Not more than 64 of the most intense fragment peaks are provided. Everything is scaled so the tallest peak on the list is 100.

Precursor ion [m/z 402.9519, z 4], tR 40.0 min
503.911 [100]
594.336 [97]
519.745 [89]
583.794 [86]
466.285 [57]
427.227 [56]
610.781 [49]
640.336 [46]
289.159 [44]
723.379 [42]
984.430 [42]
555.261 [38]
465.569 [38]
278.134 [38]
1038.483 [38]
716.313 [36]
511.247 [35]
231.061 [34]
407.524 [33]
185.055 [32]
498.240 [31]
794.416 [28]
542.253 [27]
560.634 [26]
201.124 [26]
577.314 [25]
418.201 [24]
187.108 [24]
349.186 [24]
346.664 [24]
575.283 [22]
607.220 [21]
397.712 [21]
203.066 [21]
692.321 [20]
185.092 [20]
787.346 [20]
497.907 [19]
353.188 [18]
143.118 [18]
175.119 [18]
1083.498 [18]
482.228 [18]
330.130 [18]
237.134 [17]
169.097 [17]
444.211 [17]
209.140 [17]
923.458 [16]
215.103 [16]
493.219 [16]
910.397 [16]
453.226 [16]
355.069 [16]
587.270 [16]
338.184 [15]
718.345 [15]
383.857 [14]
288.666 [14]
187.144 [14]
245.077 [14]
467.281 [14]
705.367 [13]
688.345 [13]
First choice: VDDLKDEAEQYRK
Conf.: 99%
Modified residues: none
Elemental formula: C68H109N19O26
Mass error: -0.4 ppm
Share of listed intensity explained: 50%
Cleavages seen: 9 of 12
Protein match: Splicing factor 3B subunit 1 (SF3B1, O75533)
Residues the ladder does not order: Q10-K13
Ion assignments: {"594.336": "y4", "723.379": "y5", "794.416": "y6", "397.712": "y6^2", "923.458": "y7", "1038.483": "y8", "519.745": "y8^2", "583.794": "y9^2", "640.336": "y10^2", "427.227": "y10^3", "465.569": "y11^3", "503.911": "y12^3", "215.103": "b2", "330.130": "b3", "577.314": "y4-NH3", "289.159": "y4-NH3^2", "705.367": "y5-H2O", "353.188": "y5-H2O^2", "453.226": "y7-H2O^2", "575.283": "y9-NH3^2", "187.108": "a2", "203.066": "int DD-CO", "231.061": "int DD", "245.077": "int DE", "444.211": "int KDEA"}

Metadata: Organism(s): Homo sapiens. Spectra were acquired by HCD fragmentation.